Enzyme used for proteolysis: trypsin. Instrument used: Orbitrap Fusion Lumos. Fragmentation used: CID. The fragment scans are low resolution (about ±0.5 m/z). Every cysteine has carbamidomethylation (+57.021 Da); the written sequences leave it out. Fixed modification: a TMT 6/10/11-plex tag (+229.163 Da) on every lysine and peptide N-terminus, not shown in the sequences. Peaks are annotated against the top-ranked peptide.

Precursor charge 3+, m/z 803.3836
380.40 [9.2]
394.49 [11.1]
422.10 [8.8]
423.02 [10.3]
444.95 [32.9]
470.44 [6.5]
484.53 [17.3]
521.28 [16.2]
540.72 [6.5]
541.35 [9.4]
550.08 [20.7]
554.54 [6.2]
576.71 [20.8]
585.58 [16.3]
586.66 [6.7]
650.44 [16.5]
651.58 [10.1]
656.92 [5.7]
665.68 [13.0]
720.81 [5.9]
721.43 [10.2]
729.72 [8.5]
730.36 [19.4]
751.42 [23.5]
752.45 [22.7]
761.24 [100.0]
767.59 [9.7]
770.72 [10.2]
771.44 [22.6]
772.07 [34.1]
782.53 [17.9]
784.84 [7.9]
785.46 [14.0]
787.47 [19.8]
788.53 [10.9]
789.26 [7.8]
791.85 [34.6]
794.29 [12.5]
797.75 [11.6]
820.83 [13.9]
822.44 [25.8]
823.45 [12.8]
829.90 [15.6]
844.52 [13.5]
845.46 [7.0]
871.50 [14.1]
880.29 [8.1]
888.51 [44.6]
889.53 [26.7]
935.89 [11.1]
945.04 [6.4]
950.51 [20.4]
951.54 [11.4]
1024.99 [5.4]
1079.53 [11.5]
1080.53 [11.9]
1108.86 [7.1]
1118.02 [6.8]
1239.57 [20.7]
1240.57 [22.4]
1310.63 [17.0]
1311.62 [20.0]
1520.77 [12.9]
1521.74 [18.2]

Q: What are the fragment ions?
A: 521.28 (y4), 751.42 (y6), 822.44 (y7), 950.51 (y8), 1079.53 (y9), 1239.57 (y10), 1310.63 (y11), 1520.77 (y13), 761.24 (y13^2), 787.47 (b4), 394.49 (b4^2), 888.51 (b5), 444.95 (b5^2), 550.08 (b7^2), 585.58 (b8^2), 665.68 (b9^2), 794.29 (b11^2), 829.90 (b12^2), 720.81 (b10-H2O^2), 784.84 (b11-H2O^2), 650.44 (b3 or y5), 880.29 (b13^2 or y15^2), 797.75 (p-H2O^3), 788.53 (b4 13C), 823.45 (y7 13C), 889.53 (b5 13C), 951.54 (y8 13C)

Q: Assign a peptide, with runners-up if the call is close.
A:
1. FSWHTPLACEQATECSVR - very high